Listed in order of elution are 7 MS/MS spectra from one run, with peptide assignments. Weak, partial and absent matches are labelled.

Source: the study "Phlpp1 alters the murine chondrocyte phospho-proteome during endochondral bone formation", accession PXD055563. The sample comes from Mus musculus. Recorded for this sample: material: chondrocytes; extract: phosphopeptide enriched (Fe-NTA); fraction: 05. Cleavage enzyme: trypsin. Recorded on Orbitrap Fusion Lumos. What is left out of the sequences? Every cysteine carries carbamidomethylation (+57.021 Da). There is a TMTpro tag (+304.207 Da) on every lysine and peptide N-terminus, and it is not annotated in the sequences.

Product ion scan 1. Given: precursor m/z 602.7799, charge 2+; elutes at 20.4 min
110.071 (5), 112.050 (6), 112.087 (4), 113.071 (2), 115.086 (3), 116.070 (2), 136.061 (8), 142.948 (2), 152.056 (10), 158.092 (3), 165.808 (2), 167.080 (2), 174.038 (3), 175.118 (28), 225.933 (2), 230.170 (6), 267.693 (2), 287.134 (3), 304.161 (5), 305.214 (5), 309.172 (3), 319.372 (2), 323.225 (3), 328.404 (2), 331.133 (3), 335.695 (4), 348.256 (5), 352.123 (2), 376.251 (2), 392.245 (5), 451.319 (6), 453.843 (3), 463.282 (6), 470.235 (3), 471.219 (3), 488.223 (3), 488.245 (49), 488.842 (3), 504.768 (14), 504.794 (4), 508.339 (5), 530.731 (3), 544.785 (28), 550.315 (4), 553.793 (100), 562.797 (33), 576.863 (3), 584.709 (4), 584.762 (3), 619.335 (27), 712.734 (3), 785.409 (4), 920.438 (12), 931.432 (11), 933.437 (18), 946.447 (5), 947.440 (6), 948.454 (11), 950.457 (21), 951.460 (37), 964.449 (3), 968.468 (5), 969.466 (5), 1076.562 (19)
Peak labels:
175.118  y1 +R
304.161  y2 +E
488.245  y4 +SP
376.251  b1 +A
463.282  b2 +S
550.315  b3 +S
158.092  y1-NH3
287.134  y2-NH3
470.235  y4-H2O
471.219  y4-NH3
619.335  b4-H3PO4
348.256  a1
553.793  precursor-H3PO4++
112.087  immonium R-NH3
305.214  intact tag
Proposed sequence: ASSS(+79.97)SPER (prob. 90%)
Modifications: phosphorylation on S4
Intensity explained: 41%
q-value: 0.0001
From protein: EZH inhibitory protein (Ezhip, B1B0V2)
Order not fixed by the main ion series: S5-P6

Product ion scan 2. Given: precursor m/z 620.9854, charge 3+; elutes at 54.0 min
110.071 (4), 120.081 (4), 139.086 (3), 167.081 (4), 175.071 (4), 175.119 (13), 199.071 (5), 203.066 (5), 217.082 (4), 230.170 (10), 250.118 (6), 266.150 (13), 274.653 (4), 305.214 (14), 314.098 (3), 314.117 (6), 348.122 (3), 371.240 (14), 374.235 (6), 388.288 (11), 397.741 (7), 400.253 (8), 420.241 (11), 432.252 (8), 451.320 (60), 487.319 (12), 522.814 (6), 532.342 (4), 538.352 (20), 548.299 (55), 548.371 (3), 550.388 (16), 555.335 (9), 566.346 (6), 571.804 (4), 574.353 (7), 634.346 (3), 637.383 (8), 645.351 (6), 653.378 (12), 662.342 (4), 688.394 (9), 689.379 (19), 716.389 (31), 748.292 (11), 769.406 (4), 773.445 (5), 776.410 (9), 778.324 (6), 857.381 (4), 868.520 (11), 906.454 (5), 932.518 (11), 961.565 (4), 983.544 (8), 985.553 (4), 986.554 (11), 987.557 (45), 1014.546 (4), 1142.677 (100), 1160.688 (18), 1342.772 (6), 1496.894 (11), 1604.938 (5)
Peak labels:
451.320  y1 +K
550.388  y2 +V
397.741  y4++ +PM(+15.99)
420.241  b1 +D
548.299  b2 +Q
645.351  b3 +P
716.389  b4 +A
432.252  y5-H3PO4++
688.394  a4
266.150  internal PAP
305.214  intact tag
Proposed sequence: DQPAPSS(+79.97)PM(+15.99)VK (prob. 95%)
Modifications: phosphorylation on S7 and oxidation on M9
Intensity explained: 31%
From protein: Chromosome transmission fidelity protein 18 homolog (Chtf18, Q8BIW9)
Order not fixed by the main ion series: P5-S7, P8-M9

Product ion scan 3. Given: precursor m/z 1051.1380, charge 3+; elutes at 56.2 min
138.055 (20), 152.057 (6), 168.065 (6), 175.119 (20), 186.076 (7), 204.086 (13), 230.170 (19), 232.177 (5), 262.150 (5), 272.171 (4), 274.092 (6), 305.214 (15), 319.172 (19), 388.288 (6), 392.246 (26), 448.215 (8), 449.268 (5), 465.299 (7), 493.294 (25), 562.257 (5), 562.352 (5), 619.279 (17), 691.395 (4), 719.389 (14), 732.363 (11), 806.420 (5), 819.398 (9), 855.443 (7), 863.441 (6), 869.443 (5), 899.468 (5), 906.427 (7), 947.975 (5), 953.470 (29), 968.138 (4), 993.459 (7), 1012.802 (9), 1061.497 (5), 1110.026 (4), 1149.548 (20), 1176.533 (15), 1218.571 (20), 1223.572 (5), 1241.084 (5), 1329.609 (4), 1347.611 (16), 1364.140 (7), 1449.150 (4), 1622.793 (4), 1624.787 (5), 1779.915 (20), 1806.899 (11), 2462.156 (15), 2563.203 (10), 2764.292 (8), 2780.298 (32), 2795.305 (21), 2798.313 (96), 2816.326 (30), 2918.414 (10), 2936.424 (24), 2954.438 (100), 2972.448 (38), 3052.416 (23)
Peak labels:
175.119  y1 +R
262.150  y2 +S
319.172  y3 +G
448.215  y4 +E
562.257  y5 +N
619.279  y6 +G
732.363  y7 +L
819.398  y8 +S
906.427  y9 +S
993.459  y10 +S
1149.548  y12 +VG
392.246  b1 +S
493.294  b2 +T
719.389  b4 +PE
806.420  b5 +S
863.441  b6 +G
1218.571  y13-H3PO4
1347.611  y14-H3PO4
1779.915  y15-H3PO4
947.975  y16-H3PO4++
1061.497  b8-H3PO4
1176.533  b9-H3PO4
869.443  b11-H3PO4++
465.299  a2
562.352  a3
691.395  a4
305.214  intact tag
Proposed sequence: STPESGES(+79.97)DKES(+79.97)VGSSSLGNEGSR (prob. 99%)
Modifications: phosphorylation on S8 and phosphorylation on S12
Intensity explained: 34%
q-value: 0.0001
From protein: OTU domain-containing protein 7B (Otud7b, B2RUR8)
Order not fixed by the main ion series: P3-E4, E7-S12, V13-G14

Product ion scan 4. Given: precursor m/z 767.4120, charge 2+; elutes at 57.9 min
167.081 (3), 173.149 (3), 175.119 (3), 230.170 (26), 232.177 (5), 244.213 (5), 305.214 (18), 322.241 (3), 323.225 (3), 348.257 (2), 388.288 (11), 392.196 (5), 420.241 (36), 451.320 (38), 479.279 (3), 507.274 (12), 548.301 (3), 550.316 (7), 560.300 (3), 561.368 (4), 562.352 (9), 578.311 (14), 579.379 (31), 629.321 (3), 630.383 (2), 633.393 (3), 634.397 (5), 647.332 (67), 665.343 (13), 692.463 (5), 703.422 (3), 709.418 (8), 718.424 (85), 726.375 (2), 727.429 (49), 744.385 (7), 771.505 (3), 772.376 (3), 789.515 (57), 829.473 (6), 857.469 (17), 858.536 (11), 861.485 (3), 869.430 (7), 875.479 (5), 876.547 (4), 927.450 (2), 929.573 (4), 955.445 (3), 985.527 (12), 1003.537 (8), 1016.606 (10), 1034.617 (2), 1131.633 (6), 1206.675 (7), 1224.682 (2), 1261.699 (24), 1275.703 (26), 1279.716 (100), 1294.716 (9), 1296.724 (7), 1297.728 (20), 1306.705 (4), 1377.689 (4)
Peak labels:
451.320  y1 +K
579.379  y2 +Q
692.463  y3 +I
789.515  y4 +P
420.241  b1 +D
507.274  b2 +S
578.311  b3 +A
955.445  b6 +S(+79.97)PI
561.368  y2-H2O
562.352  y2-NH3
771.505  y4-H2O
858.536  y5-H3PO4
929.573  y6-H3PO4
1016.606  y7-H3PO4
560.300  b3-H2O
647.332  b4-H3PO4
744.385  b5-H3PO4
857.469  b6-H3PO4
985.527  b7-H3PO4
479.279  a2
550.316  a3
927.450  a6
718.424  precursor-H3PO4++
305.214  intact tag
Proposed sequence: DSAS(+79.97)PIQK (prob. 99%)
Modifications: phosphorylation on S4
Intensity explained: 53%
From protein: Treacle protein (Tcof1, O08784)
Order not fixed by the main ion series: none

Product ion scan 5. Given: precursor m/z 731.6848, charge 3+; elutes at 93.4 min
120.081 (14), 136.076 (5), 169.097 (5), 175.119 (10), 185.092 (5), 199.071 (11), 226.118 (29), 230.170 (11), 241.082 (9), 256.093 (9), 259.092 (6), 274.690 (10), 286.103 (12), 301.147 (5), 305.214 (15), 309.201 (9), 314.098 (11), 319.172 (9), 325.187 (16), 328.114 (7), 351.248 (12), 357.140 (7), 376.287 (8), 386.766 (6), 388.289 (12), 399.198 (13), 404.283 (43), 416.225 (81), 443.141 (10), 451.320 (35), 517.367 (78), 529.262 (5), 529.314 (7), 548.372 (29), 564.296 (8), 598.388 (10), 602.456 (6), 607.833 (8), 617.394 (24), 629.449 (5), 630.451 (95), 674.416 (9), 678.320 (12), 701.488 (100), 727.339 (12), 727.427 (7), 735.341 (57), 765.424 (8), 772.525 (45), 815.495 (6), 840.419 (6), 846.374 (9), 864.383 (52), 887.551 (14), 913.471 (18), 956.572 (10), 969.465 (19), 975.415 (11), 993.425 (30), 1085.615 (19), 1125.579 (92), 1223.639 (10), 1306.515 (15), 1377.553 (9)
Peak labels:
175.119  y1 +R
319.172  y3 +GS
416.225  y4 +P
404.283  b1 +V
517.367  b2 +L
630.451  b3 +L
701.488  b4 +A
399.198  y4-NH3
840.419  b15-H3PO4++
376.287  a1
602.456  a3
305.214  intact tag
Proposed sequence: VLLAGGAS(+79.97)S(+79.97)GAGDTRPGSR (prob. 35%) or VLLAGGAS(+79.97)SGAGDT(+79.97)RPGSR (prob. 30%) or VLLAGGASS(+79.97)GAGDT(+79.97)RPGSR (prob. 25%)
From protein: Atrial natriuretic peptide receptor 3 (Npr3, P70180)

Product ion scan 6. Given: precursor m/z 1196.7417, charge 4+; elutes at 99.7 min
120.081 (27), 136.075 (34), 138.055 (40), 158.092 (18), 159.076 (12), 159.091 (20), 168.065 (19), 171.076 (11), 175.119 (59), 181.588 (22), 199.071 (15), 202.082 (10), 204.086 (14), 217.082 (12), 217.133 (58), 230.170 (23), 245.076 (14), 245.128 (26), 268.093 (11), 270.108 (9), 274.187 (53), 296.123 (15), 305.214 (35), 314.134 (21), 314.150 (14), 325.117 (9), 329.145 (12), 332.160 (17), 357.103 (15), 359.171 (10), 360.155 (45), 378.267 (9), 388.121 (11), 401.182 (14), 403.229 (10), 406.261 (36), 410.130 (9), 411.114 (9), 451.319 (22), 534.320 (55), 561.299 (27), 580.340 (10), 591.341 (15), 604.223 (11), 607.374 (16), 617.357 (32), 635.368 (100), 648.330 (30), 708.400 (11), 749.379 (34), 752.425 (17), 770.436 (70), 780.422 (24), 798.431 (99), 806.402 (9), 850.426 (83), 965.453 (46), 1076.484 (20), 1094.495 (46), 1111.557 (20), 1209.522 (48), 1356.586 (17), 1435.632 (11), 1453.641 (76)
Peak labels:
175.119  y1 +R
274.187  y2 +V
403.229  y3 +E
561.299  y5 +GT
648.330  y6 +S
749.379  y7 +T
850.426  y8 +T
965.453  y9 +D
1094.495  y10 +E
1209.522  y11 +D
1356.586  y12 +F
1453.641  y13 +P
406.261  b1 +T
534.320  b2 +Q
635.368  b3 +T
798.431  b4 +Y
1111.557  b7 +PTD
158.092  y1-NH3
1076.484  y10-H2O
1435.632  y13-H2O
617.357  b3-H2O
780.422  b4-H2O
378.267  a1
607.374  a3
770.436  a4
159.076  internal GT
199.071  internal TD-H2O
202.082  internal SN
217.082  internal TD
217.133  internal PF-CO
245.076  internal DE
245.128  internal PF
296.123  internal PTD-H2O
314.134  internal PTD
314.150  internal PFS-H2O
332.160  internal PFS
359.171  internal NPF
360.155  internal PFD
604.223  internal PFDED
120.081  immonium F
136.075  immonium Y
159.091  immonium W
305.214  intact tag
Proposed sequence: TQTYPTDWS(+79.97)DDESNNPFSSTDANGDSNPFDEDTTSGTEVR (prob. 25%) or TQTYPTDWSDDESNNPFSSTDANGDS(+79.97)NPFDEDTTSGTEVR (prob. 15%) or TQTYPTDWSDDES(+79.97)NNPFSSTDANGDSNPFDEDTTSGTEVR (prob. 15%) or TQTYPTDWSDDESNNPFS(+79.97)STDANGDSNPFDEDTTSGTEVR (prob. 10%)

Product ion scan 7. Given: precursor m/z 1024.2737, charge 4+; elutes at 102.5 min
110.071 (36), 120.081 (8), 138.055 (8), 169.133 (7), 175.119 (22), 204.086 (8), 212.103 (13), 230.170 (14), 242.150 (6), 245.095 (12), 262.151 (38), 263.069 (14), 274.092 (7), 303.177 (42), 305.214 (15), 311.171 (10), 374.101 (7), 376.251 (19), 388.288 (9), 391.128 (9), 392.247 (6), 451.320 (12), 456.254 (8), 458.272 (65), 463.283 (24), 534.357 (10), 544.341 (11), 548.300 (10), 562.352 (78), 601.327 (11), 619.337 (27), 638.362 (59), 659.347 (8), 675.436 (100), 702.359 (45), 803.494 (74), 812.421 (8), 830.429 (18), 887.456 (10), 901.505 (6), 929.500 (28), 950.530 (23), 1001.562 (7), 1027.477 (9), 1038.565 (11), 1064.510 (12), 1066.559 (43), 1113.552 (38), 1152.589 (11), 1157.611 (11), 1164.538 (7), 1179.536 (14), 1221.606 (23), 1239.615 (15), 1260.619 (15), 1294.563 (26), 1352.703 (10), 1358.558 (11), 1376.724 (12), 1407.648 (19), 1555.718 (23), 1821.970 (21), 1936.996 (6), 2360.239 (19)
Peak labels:
175.119  y1 +R
303.177  y2 +Q
659.347  y5 +LQD
887.456  y7 +VE
1113.552  y9 +PE
1260.619  y10 +F
1821.970  y12 +EK
1936.996  y13 +D
2360.239  y17
830.429  y18+++ +E
392.247  b1 +S
1027.477  b7
1164.538  b8 +H
548.300  b3-H3PO4
619.337  b4-H3PO4
929.500  b7-H3PO4
1066.559  b8-H3PO4
1152.589  b19-H3PO4++
311.171  internal PNV
110.071  immonium H
120.081  immonium F
305.214  intact tag
Proposed sequence: SSS(+79.97)APNVHINTIEPVNIDEKFPEVELQDQR (prob. 65%) or SS(+79.97)SAPNVHINTIEPVNIDEKFPEVELQDQR (prob. 35%)
From protein: Isoform 1 of Serine/threonine-protein kinase B-raf (Braf, P28028-1)